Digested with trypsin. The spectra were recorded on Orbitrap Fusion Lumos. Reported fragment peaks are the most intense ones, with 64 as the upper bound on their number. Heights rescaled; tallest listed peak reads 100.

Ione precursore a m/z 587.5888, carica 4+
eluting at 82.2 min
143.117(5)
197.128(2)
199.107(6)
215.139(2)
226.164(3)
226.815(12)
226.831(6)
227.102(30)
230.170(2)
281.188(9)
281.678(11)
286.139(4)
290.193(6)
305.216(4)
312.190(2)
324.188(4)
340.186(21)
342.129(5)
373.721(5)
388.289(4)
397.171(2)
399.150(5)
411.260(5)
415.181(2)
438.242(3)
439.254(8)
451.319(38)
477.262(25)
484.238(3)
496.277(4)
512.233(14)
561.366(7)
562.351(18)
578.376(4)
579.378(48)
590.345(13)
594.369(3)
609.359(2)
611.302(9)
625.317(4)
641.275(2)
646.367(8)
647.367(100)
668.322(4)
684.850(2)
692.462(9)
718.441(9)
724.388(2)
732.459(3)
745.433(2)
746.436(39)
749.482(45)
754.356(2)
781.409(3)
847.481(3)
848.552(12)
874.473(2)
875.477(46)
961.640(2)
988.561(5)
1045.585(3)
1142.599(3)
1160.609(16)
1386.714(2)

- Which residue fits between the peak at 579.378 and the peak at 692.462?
  The residue mass of leucine or isoleucine (L/I) is 113.084, which matches the gap of 113.084.

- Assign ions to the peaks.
  - 451.319: y1
- 226.164: y1 2+
- 579.378: y2
- 290.193: y2 2+
- 692.462: y3
- 749.482: y4
- 848.552: y5
- 961.640: y6
- 594.369: y8 2+
- 477.262: b2
- 590.345: b3
- 647.367: b4
- 746.436: b5
- 875.477: b6
- 988.561: b7
- 1045.585: b8
- 1160.609: b9
- 1386.714: b11
- 561.366: y2-H2O
- 281.678: y2-NH3 2+
- 732.459: y4-NH3
- 1142.599: b9-H2O
- 562.351: a3
- 718.441: a5
- 847.481: a6
- 199.107: int. PE-CO
- 227.102: int. PE
- 286.139: int. DLG
- 340.186: int. PEL
- 342.129: int. DPE
- 399.150: int. GDPE
- 415.181: int. EIGD
- 439.254: int. PELV
- 496.277: int. PELVG
- 609.359: int. PELVGI
- 305.216: intact tag

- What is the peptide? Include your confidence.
  [TMTpro]-GDLGVEIGDPELVGIQK[TMTpro] (confidence 0.99)

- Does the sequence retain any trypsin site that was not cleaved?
  None were missed.

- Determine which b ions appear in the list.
  b2, b3, b4, b5, b6, b7, b8, b9 and b11.

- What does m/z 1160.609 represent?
  The peak at m/z 1160.609 is assigned to b9, which represents the first 9 residues (GDLGVEIGD), charge 1+.